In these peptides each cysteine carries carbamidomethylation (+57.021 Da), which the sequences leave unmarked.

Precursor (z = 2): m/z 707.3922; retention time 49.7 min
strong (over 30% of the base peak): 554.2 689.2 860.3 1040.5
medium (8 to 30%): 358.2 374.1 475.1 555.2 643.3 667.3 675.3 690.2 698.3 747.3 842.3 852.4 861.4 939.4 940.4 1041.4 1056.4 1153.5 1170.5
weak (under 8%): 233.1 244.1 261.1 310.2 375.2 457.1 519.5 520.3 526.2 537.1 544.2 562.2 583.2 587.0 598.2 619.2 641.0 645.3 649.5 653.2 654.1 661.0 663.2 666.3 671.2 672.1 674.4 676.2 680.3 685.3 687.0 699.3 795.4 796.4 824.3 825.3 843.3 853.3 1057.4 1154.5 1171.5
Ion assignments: 233.1 a2 | 244.1 y2 | 261.1 b2 | 358.2 y3 | 374.1 b3 | 375.2 b3 isotope | 475.1 b4 | 544.2 b5-H2O | 554.2 y5 | 555.2 y5 isotope | 562.2 b5 | 619.2 b6 | 667.3 y6 | 698.3 prec-H2O^2+ | 747.3 b7 | 795.4 y7 | 842.3 b8-H2O | 852.4 y8 | 853.3 y8 isotope | 860.3 b8 | 861.4 b8 isotope | 939.4 y9 | 1040.5 y10 | 1041.4 y10 isotope | 1056.4 b10 | 1057.4 b10 isotope | 1153.5 y11 or b11-NH3 | 1170.5 b11 | 1171.5 b11 isotope
Possible identities:
- M[Oxidation]IITSGQIPVNPK, probability 99%
Mods: oxidation on M1; Formula: C62H108N16O19S; Monoisotopic mass: 1412.7697 Da; Bonds covered: 9 of 12; Source protein: 2-iminobutanoate/2-iminopropanoate deaminase (ridA, P0AF93); Residues: 26-38; Cleavage: one end was not made by the enzyme

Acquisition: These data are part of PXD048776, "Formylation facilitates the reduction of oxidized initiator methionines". Sample from Escherichia coli. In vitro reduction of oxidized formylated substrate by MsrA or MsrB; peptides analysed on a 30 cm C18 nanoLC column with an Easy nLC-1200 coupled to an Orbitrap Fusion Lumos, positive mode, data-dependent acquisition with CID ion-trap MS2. Experimental condition: method: C18 nanoLC, Orbitrap Fusion Lumos, positive mode, DDA CID. For digestion, trypsin was used. Fragmentation was done with CID. The fragment scans are low resolution (about ±0.5 m/z).